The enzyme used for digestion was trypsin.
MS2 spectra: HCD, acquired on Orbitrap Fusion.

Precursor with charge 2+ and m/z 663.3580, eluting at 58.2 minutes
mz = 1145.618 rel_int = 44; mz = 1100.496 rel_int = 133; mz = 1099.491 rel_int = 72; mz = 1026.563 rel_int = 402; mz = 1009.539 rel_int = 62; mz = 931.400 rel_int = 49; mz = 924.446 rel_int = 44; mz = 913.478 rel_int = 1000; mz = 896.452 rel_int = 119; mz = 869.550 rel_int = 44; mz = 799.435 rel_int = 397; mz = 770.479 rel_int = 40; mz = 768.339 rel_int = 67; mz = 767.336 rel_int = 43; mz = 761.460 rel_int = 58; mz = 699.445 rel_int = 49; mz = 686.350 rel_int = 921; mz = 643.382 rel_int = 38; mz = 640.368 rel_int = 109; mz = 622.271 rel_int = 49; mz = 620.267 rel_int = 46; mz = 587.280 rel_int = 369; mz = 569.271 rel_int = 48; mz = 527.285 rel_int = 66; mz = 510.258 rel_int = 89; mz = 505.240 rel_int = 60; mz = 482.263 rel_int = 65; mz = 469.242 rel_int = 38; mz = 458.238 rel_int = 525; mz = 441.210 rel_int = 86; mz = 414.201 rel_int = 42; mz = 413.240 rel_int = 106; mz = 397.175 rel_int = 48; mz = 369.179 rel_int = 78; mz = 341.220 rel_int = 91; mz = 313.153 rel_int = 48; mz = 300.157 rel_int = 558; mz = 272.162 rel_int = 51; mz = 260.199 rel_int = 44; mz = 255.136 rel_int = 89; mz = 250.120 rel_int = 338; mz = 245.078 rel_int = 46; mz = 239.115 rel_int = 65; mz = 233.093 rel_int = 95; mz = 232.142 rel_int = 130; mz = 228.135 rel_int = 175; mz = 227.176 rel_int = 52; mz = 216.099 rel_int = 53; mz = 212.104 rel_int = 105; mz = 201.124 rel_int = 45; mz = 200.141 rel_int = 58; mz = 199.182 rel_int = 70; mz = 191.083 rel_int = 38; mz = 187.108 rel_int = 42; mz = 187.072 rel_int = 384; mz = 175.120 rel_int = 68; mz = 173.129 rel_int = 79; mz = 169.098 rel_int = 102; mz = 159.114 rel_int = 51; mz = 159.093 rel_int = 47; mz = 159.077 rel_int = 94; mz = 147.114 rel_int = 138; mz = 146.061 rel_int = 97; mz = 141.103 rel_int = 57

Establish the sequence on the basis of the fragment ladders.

For the precursor at m/z 663.3580 in charge state 2+, the neutral mass is 1324.701 Da.

Take water plus a proton (19.018) as the start and read the y series from the C-terminus:
y1 175.120: +156.102 = R
y2 232.142: +57.022 = G
y4 458.238: +226.096 = a gap (could be E + P, in either order)
y5 587.280: +129.042 = E
y6 686.350: +99.070 = V
y7 799.435: +113.085 = L/I
y8 913.478: +114.043 = N
y9 1026.563: +113.085 = L/I
The last y ion falls 299.15 short of MH+, which corresponds to a gap (could be L/I + W, in either order)

Starting from a proton (1.007), the b series reads from the N-terminus:
b ion 187.072: +186.065 = a gap (could be W, or A + D, or E + G, in either order)
b ion 300.157: +113.085 = L/I
b ion 413.240: +113.083 = L/I
b ion 527.285: +114.045 = N
b ion 640.368: +113.083 = L/I

From these steps alone: [186.065 Da]LLNLVE[226.096 Da]GR. L stands for leucine or isoleucine, which have the same mass.

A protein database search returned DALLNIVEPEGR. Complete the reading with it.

The gap of 186.065 is DA, calculated 186.064.
The gap of 226.096 is PE, calculated 226.095.
Peptide mass: 1324.699 Da (calculated).

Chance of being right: 99%
Peak labels: y8 at 913.478, y6 at 686.350, b3 at 300.157, y4 at 458.238, y9 at 1026.563, y7 at 799.435, b2 at 187.072, y5 at 587.280, internal LN at 228.135, y2 at 232.142, y8-NH3 at 896.452, b6 at 640.368, b4 at 413.240, a2 at 159.077, internal LLN at 341.220, b5-NH3 at 510.258, y4-NH3 at 441.210, internal LL-CO at 199.182, y1 at 175.120, b5 at 527.285, y9-NH3 at 1009.539, internal LN-CO at 200.141, internal LL at 227.176, a3 at 272.162, y5-H2O at 569.271